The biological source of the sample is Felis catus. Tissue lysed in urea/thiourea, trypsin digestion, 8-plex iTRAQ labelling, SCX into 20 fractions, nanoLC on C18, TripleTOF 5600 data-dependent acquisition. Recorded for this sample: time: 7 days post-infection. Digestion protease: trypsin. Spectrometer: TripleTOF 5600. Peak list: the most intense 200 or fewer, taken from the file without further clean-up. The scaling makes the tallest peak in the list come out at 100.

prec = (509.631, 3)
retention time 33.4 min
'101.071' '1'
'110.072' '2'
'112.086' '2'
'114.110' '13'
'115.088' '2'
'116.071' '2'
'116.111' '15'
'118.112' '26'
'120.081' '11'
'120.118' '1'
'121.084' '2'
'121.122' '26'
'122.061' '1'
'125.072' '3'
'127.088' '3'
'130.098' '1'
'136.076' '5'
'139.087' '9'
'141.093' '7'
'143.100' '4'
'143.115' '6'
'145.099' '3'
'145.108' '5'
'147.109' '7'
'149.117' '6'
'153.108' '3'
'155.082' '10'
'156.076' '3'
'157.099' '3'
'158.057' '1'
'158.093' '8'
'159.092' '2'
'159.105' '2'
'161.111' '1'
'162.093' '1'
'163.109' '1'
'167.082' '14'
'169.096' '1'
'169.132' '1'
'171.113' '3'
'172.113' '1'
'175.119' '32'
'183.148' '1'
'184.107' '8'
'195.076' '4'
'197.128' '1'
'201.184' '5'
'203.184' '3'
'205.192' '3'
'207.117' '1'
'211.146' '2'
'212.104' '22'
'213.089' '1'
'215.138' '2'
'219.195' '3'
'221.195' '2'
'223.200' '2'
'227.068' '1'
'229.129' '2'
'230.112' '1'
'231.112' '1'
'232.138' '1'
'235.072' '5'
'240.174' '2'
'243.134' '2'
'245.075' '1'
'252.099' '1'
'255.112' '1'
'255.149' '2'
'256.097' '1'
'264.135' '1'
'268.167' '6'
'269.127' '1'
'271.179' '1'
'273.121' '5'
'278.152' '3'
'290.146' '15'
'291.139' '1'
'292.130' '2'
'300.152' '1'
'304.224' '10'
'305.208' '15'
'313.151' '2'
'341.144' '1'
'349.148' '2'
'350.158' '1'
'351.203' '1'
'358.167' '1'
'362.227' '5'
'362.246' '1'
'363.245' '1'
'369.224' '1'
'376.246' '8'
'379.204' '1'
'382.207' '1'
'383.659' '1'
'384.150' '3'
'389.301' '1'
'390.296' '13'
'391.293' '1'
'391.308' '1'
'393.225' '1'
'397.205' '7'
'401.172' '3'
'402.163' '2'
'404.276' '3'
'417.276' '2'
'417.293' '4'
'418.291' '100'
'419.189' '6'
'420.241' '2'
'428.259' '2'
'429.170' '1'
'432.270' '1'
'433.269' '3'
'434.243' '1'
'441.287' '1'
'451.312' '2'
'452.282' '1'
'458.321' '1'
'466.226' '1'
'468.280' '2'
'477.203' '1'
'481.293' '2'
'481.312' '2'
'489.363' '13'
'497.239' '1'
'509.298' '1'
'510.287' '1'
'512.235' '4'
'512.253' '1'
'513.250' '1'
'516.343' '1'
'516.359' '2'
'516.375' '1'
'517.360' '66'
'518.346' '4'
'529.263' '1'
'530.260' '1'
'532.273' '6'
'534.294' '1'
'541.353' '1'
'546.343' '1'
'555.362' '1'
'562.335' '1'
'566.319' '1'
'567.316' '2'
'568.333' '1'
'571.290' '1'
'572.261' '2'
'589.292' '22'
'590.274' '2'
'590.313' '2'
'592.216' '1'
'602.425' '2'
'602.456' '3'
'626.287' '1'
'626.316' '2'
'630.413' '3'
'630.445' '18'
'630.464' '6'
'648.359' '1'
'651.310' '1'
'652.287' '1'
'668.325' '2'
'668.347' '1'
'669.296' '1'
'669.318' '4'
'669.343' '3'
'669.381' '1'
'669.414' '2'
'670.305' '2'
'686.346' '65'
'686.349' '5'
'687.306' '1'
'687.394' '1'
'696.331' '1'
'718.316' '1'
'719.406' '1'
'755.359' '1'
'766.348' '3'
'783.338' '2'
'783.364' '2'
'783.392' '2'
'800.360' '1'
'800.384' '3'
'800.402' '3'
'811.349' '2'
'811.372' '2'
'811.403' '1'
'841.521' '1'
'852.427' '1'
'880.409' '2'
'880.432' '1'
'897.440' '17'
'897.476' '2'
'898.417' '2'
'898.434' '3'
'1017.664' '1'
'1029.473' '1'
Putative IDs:
1. (itraq8)-LVLPNPGLEDR: 99%
PTMs: an iTRAQ 8-plex tag on the N-terminus
Calculated mass: 1525.8771 Da
Intensity explained: 61%
Backbone bonds with an ion: 10 of 10
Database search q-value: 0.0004
Source protein: Transporter (SLC6A19, A0ABI7VQ51)
Location: 4-14
Taxon: Felis catus
Residues whose order the peaks leave open: none
Peak labels:
175.119  y1
290.146  y2
419.189  y3
532.273  y4
589.292  y5
686.346  y6
800.384  y7
897.440  y8
418.291  b1
517.360  b2
630.445  b3
158.093  y1-17
273.121  y2-17
401.172  y3-18
402.163  y3-17
571.290  y5-18
572.261  y5-17
668.325  y6-18
669.318  y6-17
783.364  y7-17
880.409  y8-17
390.296  a1
489.363  a2
602.456  a3
127.088  PG-28 internal
155.082  PG internal
171.113  GL internal
184.107  PN-28 internal
212.104  PN internal
215.138  LE-28 internal
243.134  LE internal
245.075  ED internal
268.167  PGL internal
300.152  GLE internal
382.207  NPGL internal
397.205  PGLE internal
512.235  PGLED internal
112.086  immonium R-17
114.110  reporter ion
116.111  reporter ion
118.112  reporter ion
120.118  reporter ion
121.122  reporter ion